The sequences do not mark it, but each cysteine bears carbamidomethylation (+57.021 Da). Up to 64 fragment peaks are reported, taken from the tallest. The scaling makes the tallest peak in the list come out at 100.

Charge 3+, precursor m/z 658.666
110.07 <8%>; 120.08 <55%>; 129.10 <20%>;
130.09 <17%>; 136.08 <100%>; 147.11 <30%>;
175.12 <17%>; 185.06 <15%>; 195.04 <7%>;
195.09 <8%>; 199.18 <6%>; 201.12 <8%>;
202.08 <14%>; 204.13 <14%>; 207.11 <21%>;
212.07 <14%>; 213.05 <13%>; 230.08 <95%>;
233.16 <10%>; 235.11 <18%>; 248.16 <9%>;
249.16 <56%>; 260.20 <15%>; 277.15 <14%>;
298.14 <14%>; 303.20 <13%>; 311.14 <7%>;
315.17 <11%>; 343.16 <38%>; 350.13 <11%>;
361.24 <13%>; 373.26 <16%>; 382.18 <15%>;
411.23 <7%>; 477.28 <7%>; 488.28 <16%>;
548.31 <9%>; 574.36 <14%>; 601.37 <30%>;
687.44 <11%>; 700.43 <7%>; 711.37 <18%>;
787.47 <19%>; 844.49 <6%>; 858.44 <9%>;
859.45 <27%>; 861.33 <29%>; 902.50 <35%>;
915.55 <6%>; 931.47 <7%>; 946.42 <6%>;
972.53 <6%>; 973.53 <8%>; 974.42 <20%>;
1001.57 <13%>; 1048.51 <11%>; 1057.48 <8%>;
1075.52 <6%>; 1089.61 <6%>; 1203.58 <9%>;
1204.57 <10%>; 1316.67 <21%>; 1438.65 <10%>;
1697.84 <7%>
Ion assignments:
m/z 147.11: y1
m/z 260.20: y2
m/z 844.49: y7
m/z 1203.58: y10
m/z 1316.67: y11
m/z 1697.84: y14
m/z 277.15: b2
m/z 129.10: y1-H2O
m/z 130.09: y1-NH3
m/z 249.16: a2
m/z 382.18: SFF internal
m/z 120.08: imm(F)
m/z 136.08: imm(Y)
Top candidate: YLSFFLEDDDRLAEIK
Certainty: 90%
Modified residues: none
Theoretical neutral mass: 1972.9782 Da
Explained intensity: 33%
Bond coverage: 6 of 15
Observed mass: 1972.976 Da
Order not shown by the fragments: Y1-L2, S3-F5, E7-D9, D10-E14

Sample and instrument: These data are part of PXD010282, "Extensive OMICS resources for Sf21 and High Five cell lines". The study's record names Spodoptera frugiperda and Trichoplusia ni. Sample conditions: strain: Sf21; material: cells; extract: tryptic peptides, high pH reversed-phase prefractionated; method: MaxQuant Andromeda peak list, HCD FTMS. Cleavage enzyme: trypsin. Processing: isotope clusters collapsed and converted to charge 1; other peaks left as measured.